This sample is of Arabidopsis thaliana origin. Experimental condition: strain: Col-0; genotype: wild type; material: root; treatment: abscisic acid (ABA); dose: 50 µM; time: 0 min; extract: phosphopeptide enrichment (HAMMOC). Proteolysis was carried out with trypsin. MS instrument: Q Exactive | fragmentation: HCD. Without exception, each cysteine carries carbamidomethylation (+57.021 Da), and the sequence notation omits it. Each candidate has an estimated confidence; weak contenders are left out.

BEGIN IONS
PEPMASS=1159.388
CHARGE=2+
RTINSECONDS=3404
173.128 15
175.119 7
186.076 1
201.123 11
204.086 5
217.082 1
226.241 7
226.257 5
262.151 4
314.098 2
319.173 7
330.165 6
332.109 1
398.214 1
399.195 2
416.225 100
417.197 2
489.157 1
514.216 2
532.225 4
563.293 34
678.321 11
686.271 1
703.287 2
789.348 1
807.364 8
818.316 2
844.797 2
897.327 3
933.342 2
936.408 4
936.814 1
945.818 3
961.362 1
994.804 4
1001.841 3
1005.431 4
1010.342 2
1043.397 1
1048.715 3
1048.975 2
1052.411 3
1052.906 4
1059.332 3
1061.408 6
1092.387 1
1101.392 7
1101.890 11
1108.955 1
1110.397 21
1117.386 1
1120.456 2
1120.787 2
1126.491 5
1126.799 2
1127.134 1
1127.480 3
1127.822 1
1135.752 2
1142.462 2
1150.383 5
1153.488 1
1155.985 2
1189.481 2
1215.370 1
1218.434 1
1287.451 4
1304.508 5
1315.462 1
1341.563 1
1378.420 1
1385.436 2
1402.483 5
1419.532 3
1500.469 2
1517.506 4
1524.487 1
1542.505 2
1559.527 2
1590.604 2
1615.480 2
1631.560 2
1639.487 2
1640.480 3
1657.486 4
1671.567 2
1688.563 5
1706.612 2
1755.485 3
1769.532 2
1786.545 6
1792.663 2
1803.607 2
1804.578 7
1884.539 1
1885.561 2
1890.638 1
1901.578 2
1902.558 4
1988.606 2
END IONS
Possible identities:
1. SLESDGNDDS[+79.9663]DS[+79.9663]EEDFPGSR (0.99)
Mods: phosphorylation on S10 and phosphorylation on S12; Molecular formula: C84H126N24O49P2; Calculated monoisotopic mass: 2316.7581 Da; Matched intensity: 74%; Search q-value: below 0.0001; Stretches of unproven order: S1-L2, G6-N7
Assigned peaks:
- 173.128: a2
- 175.119: y1
- 201.123: b2
- 217.082: int. ES
- 262.151: y2
- 314.098: int. ESD-18
- 319.173: y3
- 330.165: b3
- 332.109: int. ESD
- 398.214: y4-18
- 416.225: y4
- 417.197: b4
- 514.216: b5-18
- 532.225: b5
- 563.293: y5
- 678.321: y6
- 686.271: b7-17
- 703.287: b7
- 789.348: y7-18
- 807.364: y7
- 818.316: b8
- 844.797: y15-98^2+
- 933.342: b9
- 936.408: y8
- 945.818: y17-98^2+
- 994.804: y17^2+
- 1005.431: y9-98
- 1010.342: y18-98^2+
- 1059.332: y18^2+
- 1110.397: prec-98^2+
- 1117.386: b11-98
- 1120.456: y10-98
- 1150.383: prec-18^2+
- 1215.370: b11
- 1218.434: y10
- 1287.451: y11-98
- 1385.436: y11
- 1402.483: y12-98
- 1500.469: y12
- 1517.506: y13-98
- 1615.480: y13
- 1631.560: y14-98
- 1657.486: b15-98
- 1688.563: y15-98
- 1755.485: b15
- 1769.532: y15-17
- 1786.545: y15
- 1803.607: y16-98
- 1804.578: b16-98
- 1884.539: b16-18
- 1890.638: y17-98
- 1901.578: y16
- 1902.558: b16
- 1988.606: y17